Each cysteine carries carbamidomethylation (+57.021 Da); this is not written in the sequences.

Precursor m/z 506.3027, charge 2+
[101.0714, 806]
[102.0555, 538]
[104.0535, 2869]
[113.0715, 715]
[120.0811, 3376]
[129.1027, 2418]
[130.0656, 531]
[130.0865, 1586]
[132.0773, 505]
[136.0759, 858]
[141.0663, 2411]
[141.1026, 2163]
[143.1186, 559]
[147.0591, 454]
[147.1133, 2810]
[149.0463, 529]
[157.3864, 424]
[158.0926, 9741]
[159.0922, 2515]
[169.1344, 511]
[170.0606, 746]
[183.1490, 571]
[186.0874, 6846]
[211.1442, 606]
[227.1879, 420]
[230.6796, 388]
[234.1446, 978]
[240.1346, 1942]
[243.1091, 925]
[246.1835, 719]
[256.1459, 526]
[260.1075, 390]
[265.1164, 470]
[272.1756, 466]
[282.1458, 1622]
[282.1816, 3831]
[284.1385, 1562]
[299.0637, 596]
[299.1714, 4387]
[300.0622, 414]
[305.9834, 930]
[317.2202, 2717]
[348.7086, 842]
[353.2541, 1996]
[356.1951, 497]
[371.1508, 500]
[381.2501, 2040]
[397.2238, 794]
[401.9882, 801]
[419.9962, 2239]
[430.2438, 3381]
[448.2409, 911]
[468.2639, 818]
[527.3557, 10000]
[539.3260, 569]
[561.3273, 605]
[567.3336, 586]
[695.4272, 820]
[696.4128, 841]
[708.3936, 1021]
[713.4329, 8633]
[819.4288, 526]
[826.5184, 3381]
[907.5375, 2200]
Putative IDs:
1) NAIWPLAVK, 99%
Molecular formula: C49H78N12O11
Explained intensity: 62%
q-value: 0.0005
Protein match: Oxidoreductase, NAD/FAD binding subunit (CD630_01760, Q18CR6)
Taxon: Clostridioides difficile
Observed mass: 1010.591 Da
Assigned peaks: 129.1027 [y1-H2O] | 130.0865 [y1-NH3] | 147.1133 [y1] | 158.0926 [a2] | 159.0922 [imm(W)] | 183.1490 [int. PL-CO] | 186.0874 [b2] | 211.1442 [int. PL] | 246.1835 [y2] | 256.1459 [int. WP-CO] | 282.1458 [b3-NH3] | 282.1816 [int. PLA] | 284.1385 [int. WP] | 299.1714 [b3] | 317.2202 [y3] | 348.7086 [y6-NH3^2+] | 381.2501 [int. PLAV] | 397.2238 [int. IWP] | 468.2639 [int. AIWP] | 527.3557 [y5] | 696.4128 [y6-NH3] | 713.4329 [y6] | 826.5184 [y7]

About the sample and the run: The biological material was derived from Clostridioides difficile 630. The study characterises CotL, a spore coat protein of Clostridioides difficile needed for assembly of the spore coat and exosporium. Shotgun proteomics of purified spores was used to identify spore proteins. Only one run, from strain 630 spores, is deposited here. Recorded for this sample: strain: 630; material: spores; extract: total spore proteins, urea 8 M. Proteins were subjected to digestion with trypsin. Instrument and fragmentation method: Q Exactive HF, HCD.